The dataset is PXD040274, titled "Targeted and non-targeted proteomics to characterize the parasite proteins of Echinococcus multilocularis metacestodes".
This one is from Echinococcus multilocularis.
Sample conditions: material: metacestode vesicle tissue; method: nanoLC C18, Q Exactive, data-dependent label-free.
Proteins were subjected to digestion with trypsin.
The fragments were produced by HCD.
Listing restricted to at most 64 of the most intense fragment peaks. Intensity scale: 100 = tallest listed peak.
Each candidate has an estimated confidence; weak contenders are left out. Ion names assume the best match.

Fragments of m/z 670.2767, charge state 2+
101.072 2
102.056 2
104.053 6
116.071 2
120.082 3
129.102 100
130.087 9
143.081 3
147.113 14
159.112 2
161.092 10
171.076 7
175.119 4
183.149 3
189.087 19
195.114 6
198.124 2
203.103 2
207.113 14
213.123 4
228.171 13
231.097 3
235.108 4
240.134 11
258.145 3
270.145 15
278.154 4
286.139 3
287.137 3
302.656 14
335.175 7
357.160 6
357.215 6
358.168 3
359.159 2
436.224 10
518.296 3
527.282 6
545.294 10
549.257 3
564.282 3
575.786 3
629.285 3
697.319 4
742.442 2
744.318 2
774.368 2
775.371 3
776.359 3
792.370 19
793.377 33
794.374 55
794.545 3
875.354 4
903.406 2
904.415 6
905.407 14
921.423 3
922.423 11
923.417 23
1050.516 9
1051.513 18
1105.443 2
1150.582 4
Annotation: 102.056 (immonium E) | 104.053 (immonium M) | 120.082 (immonium F) | 129.102 (y1-18) | 130.087 (y1-17) | 147.113 (y1) | 207.113 (a2) | 235.108 (b2) | 258.145 (y2-18) | 629.285 (y5) | 744.318 (y6) | 875.354 (y7) | 1105.443 (y9)
Candidates, best first:
1. SFTEMDSHEEK - probable
PTMs: none
Molecular formula: C55H82N14O23S
Mass error: -0.7 ppm
Bond coverage: 5 of 10
Protein match: Coatomer subunit delta (EmuJ_000345100, A0A068XZU5)
Apparently also in the isolation window: TSVKEPMQTGMK/2 at m/z 668.83, with 189.087 (b2) | 278.154 (y2) | 335.175 (y3) | 436.224 (y4) | 545.294 (b5) | 564.282 (y5) | 792.370 (y7)